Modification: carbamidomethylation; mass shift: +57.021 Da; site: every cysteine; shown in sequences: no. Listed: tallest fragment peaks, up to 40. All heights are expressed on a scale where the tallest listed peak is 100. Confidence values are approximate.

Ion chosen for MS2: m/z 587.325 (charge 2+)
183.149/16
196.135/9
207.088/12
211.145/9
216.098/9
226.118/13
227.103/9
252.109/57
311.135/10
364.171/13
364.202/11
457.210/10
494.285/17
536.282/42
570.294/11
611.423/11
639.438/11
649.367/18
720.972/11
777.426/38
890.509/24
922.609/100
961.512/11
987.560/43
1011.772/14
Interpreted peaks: {"y8 2+": 494.285, "y4": 536.282, "y5": 649.367, "y6": 777.426, "y7": 890.509, "y8": 987.560}
ID: WPLQIPYTR
Confidence: 99%
Formula: C57H84N14O13
Calculated mass: 1172.6342 Da
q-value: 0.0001
Protein match: Mmc1 C-terminal domain-containing protein (CTHT_0065250, G0SG69)
Location: 532-540
Protein's organism: Chaetomium thermophilum
Precursor neutral mass: 1172.635 Da
Order taken from the database: P6-R9

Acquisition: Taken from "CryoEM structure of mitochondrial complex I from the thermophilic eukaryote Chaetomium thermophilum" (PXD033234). Taxonomy: Thermochaetoides thermophila. Recorded for this sample: material: purified mitochondrial complex I. Enzyme: trypsin. Which instrument and fragmentation? Orbitrap Fusion Lumos and HCD.